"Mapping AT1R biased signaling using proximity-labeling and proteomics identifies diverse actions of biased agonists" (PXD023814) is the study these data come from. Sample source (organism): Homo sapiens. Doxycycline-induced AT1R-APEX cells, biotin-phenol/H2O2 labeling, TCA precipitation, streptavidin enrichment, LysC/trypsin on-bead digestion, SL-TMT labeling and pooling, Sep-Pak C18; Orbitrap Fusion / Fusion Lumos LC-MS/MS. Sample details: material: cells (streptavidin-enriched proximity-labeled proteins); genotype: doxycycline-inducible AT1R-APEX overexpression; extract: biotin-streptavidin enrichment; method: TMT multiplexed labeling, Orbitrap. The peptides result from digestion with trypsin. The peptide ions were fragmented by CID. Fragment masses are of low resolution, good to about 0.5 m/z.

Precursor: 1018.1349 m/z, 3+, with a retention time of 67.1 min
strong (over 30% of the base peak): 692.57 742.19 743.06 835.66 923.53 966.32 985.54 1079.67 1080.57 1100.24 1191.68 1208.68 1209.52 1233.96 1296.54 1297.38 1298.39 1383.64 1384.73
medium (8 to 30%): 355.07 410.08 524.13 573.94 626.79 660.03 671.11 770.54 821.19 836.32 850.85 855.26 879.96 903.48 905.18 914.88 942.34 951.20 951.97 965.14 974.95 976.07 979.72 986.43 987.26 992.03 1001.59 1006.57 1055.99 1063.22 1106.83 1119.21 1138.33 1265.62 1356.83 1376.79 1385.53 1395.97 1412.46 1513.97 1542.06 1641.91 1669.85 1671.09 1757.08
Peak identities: 835.66 [b13^2+] | 742.19 [y6] | 692.57 [y12^2+] | 1079.67 [b8] | 1383.64 [y12] | 1191.68 [b20^2+] | 966.32 [b7] | 1080.57 [b8 iso1] | 1384.73 [y12 iso1] | 1208.68 [b9] | 1209.52 [b9 iso1] | 1296.54 [y11] | 821.19 [y14^2+] | 1669.85 [b13] | 524.13 [y4] | 942.34 [y8] | 1412.46 [b11] | 671.11 [y5] | 1055.99 [b17^2+] | 987.26 [y17^2+] | 855.26 [y7] | 992.03 [b16^2+] | 1395.97 [b23^2+]
Suggested sequence: [TMT6plex]-SEQSSMSIEFGQESPEQSLAM[Oxidation]DFSR
Confidence: 99%
Chemical formula: C124[13C]4H199N32[15N]O49S2
Explained intensity: 44%
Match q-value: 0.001
Protein match: Microtubule-associated protein 1B (MAP1B, P46821)
Location: 1640-1664
Protein's organism: Homo sapiens
Neutral mass: 3051.383 Da
Residues whose order the peaks leave open: S1-S7, F10-G11, Q12-E13, P15-E16, D22-F23, S24-R25